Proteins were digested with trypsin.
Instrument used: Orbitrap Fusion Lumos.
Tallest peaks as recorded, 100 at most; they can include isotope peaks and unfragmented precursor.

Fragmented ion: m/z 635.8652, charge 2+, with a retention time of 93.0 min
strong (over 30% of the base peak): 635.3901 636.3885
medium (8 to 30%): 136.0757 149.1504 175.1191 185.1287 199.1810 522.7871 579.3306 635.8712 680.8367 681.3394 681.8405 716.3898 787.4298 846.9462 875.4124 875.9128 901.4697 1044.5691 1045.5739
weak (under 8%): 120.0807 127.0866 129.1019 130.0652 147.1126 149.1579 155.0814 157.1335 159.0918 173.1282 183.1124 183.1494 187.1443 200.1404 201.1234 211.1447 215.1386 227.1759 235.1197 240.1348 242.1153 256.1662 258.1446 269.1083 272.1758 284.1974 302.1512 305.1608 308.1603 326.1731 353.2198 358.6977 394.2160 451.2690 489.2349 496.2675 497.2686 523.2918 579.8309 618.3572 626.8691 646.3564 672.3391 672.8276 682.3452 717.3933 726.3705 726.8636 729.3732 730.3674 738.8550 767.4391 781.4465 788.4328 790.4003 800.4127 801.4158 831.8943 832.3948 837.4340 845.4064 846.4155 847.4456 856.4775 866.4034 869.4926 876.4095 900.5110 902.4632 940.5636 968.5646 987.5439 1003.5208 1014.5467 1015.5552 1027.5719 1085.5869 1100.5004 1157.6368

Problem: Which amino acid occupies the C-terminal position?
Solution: The residue is arginine (R).

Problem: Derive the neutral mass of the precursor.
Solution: Subtract 1.00728 from the m/z and multiply the result by 2: 1269.716 Da.

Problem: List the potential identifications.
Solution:
* LLGSLAHQIYR, 99%

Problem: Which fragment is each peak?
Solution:
175.12	y1+
451.27	y3+
579.33	y4+
716.39	y5+
358.70	y5++
787.43	y6+
394.22	y6++
900.51	y7+
987.54	y8+
1044.57	y9+
522.79	y9++
1157.64	y10+
227.18	b2+
284.20	b3+
353.22	b4-H2O+
199.18	a2+
626.87	precursor-H2O++
635.87	precursor++
240.13	int(LGS-H2O)
258.14	int(LGS)
136.08	imm(Y)
523.29	y9++ isotope
717.39	y5+ isotope
788.43	y6+ isotope
1045.57	y9+ isotope

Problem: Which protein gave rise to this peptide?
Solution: 3-hydroxyisobutyrate dehydrogenase, mitochondrial (HIBADH, P31937), residues 301 to 311.

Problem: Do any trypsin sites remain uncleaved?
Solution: None present.

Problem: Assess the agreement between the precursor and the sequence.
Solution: Referenced to the computed m/z of 635.8670, the error is -2.8 ppm.